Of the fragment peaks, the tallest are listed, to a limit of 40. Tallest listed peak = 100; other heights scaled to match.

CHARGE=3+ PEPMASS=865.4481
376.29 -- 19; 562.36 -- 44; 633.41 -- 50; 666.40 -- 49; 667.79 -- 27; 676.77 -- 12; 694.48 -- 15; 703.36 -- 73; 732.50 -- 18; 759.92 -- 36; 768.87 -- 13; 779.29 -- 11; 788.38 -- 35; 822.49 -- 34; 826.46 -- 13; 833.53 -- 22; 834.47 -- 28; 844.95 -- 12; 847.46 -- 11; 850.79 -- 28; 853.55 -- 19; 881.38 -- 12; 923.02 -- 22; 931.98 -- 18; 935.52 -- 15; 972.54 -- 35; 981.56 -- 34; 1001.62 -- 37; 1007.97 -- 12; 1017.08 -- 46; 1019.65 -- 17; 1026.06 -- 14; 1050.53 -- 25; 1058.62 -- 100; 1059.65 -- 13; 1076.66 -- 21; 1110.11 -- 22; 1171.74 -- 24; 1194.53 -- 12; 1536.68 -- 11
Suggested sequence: none found

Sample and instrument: Species sampled: Mus musculus. Recorded for this sample: strain: NIH3T3; material: cell lysate; extract: biotinylated 20(S)-hydroxycholesterol probe pulldown; method: TMT6plex labelling, real-time search. The proteins had been digested by trypsin. Which fragmentation method? CID. Fragments were measured at unit resolution, so match them within 0.5 m/z.